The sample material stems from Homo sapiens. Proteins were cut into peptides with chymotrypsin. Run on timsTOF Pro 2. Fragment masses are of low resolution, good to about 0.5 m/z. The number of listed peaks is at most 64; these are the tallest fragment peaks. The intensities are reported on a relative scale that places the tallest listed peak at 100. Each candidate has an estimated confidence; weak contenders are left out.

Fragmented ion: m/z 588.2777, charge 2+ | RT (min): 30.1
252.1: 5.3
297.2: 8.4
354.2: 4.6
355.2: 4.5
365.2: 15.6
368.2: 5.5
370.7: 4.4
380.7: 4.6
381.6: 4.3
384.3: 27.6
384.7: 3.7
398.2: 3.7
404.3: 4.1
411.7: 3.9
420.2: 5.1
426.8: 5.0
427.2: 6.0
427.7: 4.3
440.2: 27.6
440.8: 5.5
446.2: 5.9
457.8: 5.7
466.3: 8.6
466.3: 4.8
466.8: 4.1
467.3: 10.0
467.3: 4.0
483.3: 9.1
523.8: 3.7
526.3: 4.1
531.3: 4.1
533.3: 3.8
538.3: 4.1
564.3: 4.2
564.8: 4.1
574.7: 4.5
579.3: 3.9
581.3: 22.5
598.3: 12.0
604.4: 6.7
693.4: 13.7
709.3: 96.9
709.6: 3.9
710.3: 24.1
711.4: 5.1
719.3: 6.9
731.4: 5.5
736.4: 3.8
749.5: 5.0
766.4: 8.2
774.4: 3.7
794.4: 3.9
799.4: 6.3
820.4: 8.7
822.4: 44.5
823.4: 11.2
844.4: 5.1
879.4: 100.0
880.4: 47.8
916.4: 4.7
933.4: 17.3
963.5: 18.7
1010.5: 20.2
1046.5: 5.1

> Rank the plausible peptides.
  NHITDQIGMF | 99%

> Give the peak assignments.
252.1: b2, 297.2: y2, 354.2: y3, 365.2: b3, 440.2: b8^2+, 466.3: b4, 467.3: y4, 531.3: y9^2+, 564.3: b5-17, 579.3: precursor-18^2+, 581.3: b5, 693.4: y6-17, 709.3: b6, 710.3: y6, 711.4: y6 isotope, 822.4: b7, 823.4: b7 isotope, 879.4: b8, 880.4: b8 isotope, 1010.5: b9

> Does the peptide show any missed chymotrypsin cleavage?
No missed cleavages.